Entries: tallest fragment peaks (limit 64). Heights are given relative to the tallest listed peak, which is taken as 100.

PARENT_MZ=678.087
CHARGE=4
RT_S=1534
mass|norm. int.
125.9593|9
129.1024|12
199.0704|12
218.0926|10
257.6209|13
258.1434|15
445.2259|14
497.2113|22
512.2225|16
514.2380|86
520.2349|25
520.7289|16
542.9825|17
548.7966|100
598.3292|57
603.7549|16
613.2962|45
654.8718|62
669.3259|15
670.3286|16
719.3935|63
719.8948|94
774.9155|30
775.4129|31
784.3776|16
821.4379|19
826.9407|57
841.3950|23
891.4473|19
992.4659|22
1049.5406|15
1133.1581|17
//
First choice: QRNDVGGGGSESQELVPRPGGNNKEK
Match confidence: 0.90
Elemental formula: C109H181N39O42
Share of listed intensity explained: 81%
Bonds covered: 11 of 25
Organism: Homo sapiens
Measured neutral mass: 2708.319 Da
Residues whose order the peaks leave open: Q1-D4, S12-Q13, P17-K26
Fragment ions:
548.7966	y10(2+)
598.3292	y11(2+) +V
654.8718	y12(2+) +L
719.3935	y13(2+) +E
826.9407	y15(2+) +SQ
891.4473	y16(2+) +E
514.2380	b4
257.6209	b4(2+)
613.2962	b5 +V
670.3286	b6 +G
784.3776	b8 +GG
841.3950	b9 +G
129.1024	y1-H2O
258.1434	y2-H2O
774.9155	y14-NH3(2+)
497.2113	b4-NH3
520.2349	b11-H2O(2+)
520.7289	b11-NH3(2+)
719.8948	y13(2+)+i
775.4129	y14-NH3(2+)+i

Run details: Material from Homo sapiens was analysed. The digesting enzyme was trypsin. For these spectra the fragmentation method was HCD.